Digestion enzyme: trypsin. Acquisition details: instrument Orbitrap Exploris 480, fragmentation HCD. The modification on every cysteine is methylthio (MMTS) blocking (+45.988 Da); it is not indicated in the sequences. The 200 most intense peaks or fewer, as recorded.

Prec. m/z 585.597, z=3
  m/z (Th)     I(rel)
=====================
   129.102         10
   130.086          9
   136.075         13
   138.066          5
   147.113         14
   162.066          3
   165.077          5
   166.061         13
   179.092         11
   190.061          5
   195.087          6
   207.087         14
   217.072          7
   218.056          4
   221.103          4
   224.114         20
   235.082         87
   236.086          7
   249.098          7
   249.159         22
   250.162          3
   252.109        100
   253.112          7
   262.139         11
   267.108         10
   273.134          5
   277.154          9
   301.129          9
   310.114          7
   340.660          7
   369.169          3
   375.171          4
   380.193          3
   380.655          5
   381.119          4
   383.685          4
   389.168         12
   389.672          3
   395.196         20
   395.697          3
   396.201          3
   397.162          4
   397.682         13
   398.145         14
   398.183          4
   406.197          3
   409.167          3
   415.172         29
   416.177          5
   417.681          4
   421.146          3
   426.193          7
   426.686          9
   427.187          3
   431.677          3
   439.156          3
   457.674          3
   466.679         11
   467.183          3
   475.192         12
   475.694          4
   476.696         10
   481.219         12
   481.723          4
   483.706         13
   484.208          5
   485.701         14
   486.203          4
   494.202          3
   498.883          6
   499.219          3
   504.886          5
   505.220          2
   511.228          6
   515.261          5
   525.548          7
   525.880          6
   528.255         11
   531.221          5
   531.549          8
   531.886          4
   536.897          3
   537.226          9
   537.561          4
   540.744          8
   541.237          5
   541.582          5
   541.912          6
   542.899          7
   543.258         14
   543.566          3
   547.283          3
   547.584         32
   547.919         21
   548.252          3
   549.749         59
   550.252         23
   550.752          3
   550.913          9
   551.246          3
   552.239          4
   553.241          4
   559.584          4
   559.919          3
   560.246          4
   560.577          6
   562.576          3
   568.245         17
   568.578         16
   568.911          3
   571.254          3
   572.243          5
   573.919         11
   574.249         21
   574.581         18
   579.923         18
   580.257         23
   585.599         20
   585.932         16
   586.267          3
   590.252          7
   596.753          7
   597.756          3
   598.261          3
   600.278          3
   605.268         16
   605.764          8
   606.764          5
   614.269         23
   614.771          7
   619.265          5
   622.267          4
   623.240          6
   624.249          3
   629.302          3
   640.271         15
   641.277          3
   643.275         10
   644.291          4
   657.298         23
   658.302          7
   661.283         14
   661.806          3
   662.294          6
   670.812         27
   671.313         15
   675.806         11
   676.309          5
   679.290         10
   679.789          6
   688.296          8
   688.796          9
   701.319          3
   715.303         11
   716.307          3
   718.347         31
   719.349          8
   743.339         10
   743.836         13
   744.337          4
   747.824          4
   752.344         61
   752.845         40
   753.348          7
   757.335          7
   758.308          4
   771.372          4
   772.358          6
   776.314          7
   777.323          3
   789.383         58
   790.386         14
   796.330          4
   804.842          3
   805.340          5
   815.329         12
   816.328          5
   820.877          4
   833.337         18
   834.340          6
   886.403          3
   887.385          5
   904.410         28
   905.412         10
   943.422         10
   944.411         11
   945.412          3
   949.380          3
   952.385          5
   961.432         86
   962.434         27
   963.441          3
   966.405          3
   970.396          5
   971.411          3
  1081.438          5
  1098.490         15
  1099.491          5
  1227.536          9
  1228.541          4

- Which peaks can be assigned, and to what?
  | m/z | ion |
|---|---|
| 147.11 | y1 |
| 262.14 | y2 |
| 547.28 | y4 |
| 718.35 | y6 |
| 789.38 | y7 |
| 395.20 | y7(2+) |
| 904.41 | y8 |
| 961.43 | y9 |
| 481.22 | y9(2+) |
| 1098.49 | y10 |
| 549.75 | y10(2+) |
| 1227.54 | y11 |
| 614.27 | y11(2+) |
| 670.81 | y12(2+) |
| 752.34 | y13(2+) |
| 820.88 | y14(2+) |
| 547.58 | y14(3+) |
| 252.11 | b2 |
| 415.17 | b3 |
| 528.26 | b4 |
| 657.30 | b5 |
| 397.68 | b6(2+) |
| 426.19 | b7(2+) |
| 966.41 | b8 |
| 483.71 | b8(2+) |
| 804.84 | b14(2+) |
| 129.10 | y1-H2O |
| 130.09 | y1-NH3 |
| 701.32 | y6-NH3 |
| 771.37 | y7-H2O |
| 772.36 | y7-NH3 |
| 886.40 | y8-H2O |
| 887.39 | y8-NH3 |
| 943.42 | y9-H2O |
| 944.41 | y9-NH3 |
| 540.74 | y10-H2O(2+) |
| 541.24 | y10-NH3(2+) |
| 605.27 | y11-H2O(2+) |
| 661.81 | y12-H2O(2+) |
| 743.34 | y13-H2O(2+) |
| 743.84 | y13-NH3(2+) |
| 235.08 | b2-NH3 |
| 397.16 | b3-H2O |
| 398.15 | b3-NH3 |
| 511.23 | b4-NH3 |
| 640.27 | b5-NH3 |
| 389.17 | b6-NH3(2+) |
| 417.68 | b7-NH3(2+) |
| 949.38 | b8-NH3 |
| 475.19 | b8-NH3(2+) |
| 796.33 | b14-NH3(2+) |
| 224.11 | a2 |
| 629.30 | a5 |
| 579.92 | precursor-NH3(3+) |
| 585.60 | precursor(3+) |
| 195.09 | int. HG |
| 249.10 | int. EH-H2O |
| 249.16 | int. YI-CO |
| 267.11 | int. EH |
| 273.13 | int. HY-CO |
| 277.15 | int. YI |
| 301.13 | int. HY |
| 310.11 | int. HGD |
| 380.19 | int. IEH |
| 406.20 | int. YIE |
| 439.16 | int. EHGD |
| 543.26 | int. HYIE |
| 136.08 | imm(Y) |
| 236.09 | b2-NH3 M+1 |
| 250.16 | int. YI-CO M+1 |
| 253.11 | b2 M+1 |
| 389.67 | b6-NH3(2+) M+1 |
| 395.70 | y7(2+) M+1 |
| 396.20 | y7(2+) M+2 |
| 398.18 | b6(2+) M+1 |
| 416.18 | b3 M+1 |
| 475.69 | b8-NH3(2+) M+1 |
| 481.72 | y9(2+) M+1 |
| 484.21 | b8(2+) M+1 |
| 547.92 | y14(3+) M+1 |
| 548.25 | y14(3+) M+2 |
| 550.25 | y10(2+) M+1 |
| 550.75 | y10(2+) M+2 |
| 580.26 | precursor-NH3(3+) M+1 |
| 585.93 | precursor(3+) M+1 |
| 586.27 | precursor(3+) M+2 |
| 605.76 | y11-H2O(2+) M+1 |
| 614.77 | y11(2+) M+1 |
| 641.28 | b5-NH3 M+1 |
| 658.30 | b5 M+1 |
| 671.31 | y12(2+) M+1 |
| 719.35 | y6 M+1 |
| 744.34 | y13-NH3(2+) M+1 |
| 752.85 | y13(2+) M+1 |
| 753.35 | y13(2+) M+2 |
| 790.39 | y7 M+1 |
| 805.34 | b14(2+) M+1 |
| 905.41 | y8 M+1 |
| 945.41 | y9-NH3 M+1 |
| 962.43 | y9 M+1 |
| 963.44 | y9 M+2 |
| 1099.49 | y10 M+1 |
| 1228.54 | y11 M+1 |

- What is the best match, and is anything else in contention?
  NHYIEHGDAGNREDK (prob. 99%)